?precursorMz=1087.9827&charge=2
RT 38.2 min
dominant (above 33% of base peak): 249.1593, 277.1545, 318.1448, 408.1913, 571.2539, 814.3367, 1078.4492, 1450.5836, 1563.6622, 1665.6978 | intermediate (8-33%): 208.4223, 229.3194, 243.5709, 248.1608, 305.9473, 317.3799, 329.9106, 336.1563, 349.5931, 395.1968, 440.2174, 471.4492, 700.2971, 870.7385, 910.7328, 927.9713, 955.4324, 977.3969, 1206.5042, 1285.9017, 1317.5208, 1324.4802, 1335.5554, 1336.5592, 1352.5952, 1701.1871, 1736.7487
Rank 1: YLYATLDEQTYNEYC(cam)TK (firm, 99%)
Calculated mass: 2173.9514 Da
Mass error: -0.3 ppm
Matched intensity: 68%
Bond coverage: 13 of 16
Protein: Fatty acid synthase subunit alpha (CTHT_0037740, G0S866)
Protein positions: 1633-1649
Protein's organism: Chaetomium thermophilum
Ion assignments: y2 at 248.1608; y3 at 408.1913; y4 at 571.2539; y5 at 700.2971; y6 at 814.3367; y7 at 977.3969; y8 at 1078.4492; y9 at 1206.5042; y10 at 1335.5554; y11 at 1450.5836; y12 at 1563.6622; b2 at 277.1545; b3 at 440.2174; a2 at 249.1593; internal YAT-H2O at 318.1448; internal YAT at 336.1563

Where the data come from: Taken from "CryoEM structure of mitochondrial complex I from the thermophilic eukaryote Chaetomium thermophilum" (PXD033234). Origin (species): Thermochaetoides thermophila. The sample: material: purified mitochondrial complex I. Enzymatic digestion was performed using trypsin. Instrument = Orbitrap Fusion Lumos; fragmentation = HCD.